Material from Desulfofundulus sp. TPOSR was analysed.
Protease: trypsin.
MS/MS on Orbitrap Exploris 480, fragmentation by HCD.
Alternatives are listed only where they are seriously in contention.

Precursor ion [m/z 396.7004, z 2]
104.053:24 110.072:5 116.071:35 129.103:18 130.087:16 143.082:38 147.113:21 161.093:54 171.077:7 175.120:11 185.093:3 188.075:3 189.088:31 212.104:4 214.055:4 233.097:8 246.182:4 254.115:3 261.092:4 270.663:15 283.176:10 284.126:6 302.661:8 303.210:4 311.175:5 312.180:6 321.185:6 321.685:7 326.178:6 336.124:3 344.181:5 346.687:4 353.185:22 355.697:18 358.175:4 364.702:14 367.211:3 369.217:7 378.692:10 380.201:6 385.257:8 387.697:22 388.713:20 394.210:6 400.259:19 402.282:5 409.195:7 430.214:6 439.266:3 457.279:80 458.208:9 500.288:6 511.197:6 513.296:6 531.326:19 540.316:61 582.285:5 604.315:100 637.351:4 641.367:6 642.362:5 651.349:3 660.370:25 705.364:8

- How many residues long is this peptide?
  The peptide is 8 residues long.

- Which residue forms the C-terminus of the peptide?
  K = lysine.

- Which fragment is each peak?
    604.32 y6
  457.28 y5
  540.32 y6-CH4SO
  161.09 a2
  189.09 b2
  104.05 Imm-M
  387.70 prec-H2O^2
  353.19 y7^2
  147.11 y1
  400.26 y4
  129.10 y1-H2O
  130.09 y1-NH3
  270.66 y6-CH4SO^2
  364.70 prec-CH4SO^2
  302.66 y6^2
  705.36 y7
  171.08 b2-H2O
  641.37 y7-CH4SO
  321.19 y7-CH4SO^2
  344.18 y7-H2O^2
  311.18 internal GPGV
  212.10 internal GPG
  246.18 y2
  336.12 b3

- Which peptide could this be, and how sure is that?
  {"STM[+15.9949]GPGVK": "99%"}

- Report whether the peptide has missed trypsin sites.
  No missed cleavages.

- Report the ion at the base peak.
  Peak at m/z 604.315, assigned y6: the last 6 residues (MGPGVK), charge 1+.

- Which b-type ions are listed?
  b2 and b3.

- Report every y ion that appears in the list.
  y1, y2, y4, y5, y6 and y7.